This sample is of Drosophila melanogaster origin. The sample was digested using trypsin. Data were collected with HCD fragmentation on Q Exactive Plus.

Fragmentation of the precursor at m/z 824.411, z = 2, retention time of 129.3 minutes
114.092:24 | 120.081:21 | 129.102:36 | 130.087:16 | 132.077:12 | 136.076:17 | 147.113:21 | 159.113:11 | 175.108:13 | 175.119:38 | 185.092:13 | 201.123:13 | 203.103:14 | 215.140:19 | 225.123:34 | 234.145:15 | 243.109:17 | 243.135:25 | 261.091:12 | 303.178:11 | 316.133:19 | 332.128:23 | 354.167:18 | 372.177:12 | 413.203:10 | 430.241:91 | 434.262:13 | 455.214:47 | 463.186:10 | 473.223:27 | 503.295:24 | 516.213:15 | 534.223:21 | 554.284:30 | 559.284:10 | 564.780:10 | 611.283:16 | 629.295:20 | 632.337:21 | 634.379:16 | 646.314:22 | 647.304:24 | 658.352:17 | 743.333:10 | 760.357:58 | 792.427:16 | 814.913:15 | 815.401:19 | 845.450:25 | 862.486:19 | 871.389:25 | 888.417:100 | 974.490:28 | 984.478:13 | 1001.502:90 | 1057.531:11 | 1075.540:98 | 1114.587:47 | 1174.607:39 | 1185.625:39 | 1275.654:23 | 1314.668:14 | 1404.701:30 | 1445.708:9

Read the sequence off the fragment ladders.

The precursor sits at m/z 824.411 with charge 2+, so the neutral mass is 1646.807 Da.

y series, C-terminal residue first, counted from water plus a proton (19.018):
y1 175.119: +156.101 = R
y? 430.241: +255.122 = a gap (residues unknown)
y? 559.284: +129.043 = E
y? 646.314: +87.030 = S
y? 760.357: +114.043 = N
y? 888.417: +128.060 = Q
y? 1001.502: +113.085 = L/I
y? 1114.587: +113.085 = L/I
y? 1185.625: +71.038 = A
y? 1314.668: +129.043 = E
y? 1445.708: +131.040 = M
Last y ion to MH+: 202.11 = possibly T + T

Stepping through the b ions from the N-terminus, beginning from a proton (1.007):
b2 203.103: +202.096 = a mass that would fit A + M, or T + T
b4 463.186: +260.083 = a mass that would fit E + M
b5 534.223: +71.037 = A
b6 647.304: +113.081 = L/I

What the steps support is <gap 202.096>MEALLQNSE<gap 255.122>R; they leave the rest open. Any L could be I.

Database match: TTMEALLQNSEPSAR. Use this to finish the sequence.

202.096 Da is TT, whose residues add up to 202.095.
255.122 Da is PSA, whose residues add up to 255.122.
Total: 1646.793 Da calculated, 1646.807 Da from the precursor.

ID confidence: 0.90
Peak identities: y1 175.119 | y4 430.241 | y5 559.284 | y6 646.314 | y7 760.357 | y8 888.417 | y9 1001.502 | y10 1114.587 | y11 1185.625 | y12 1314.668 | y13 1445.708 | b2 203.103 | b4 463.186 | b5 534.223 | b6 647.304 | y7-NH3 743.333 | y8-NH3 871.389 | b2-H2O 185.092 | b3-H2O 316.133 | b5-H2O 516.213 | b6-H2O 629.295 | b9-H2O 984.478 | a2 175.108 | parent-H2O^2 815.401 | internal QN 243.109 | internal ME 261.091 | internal MEA 332.128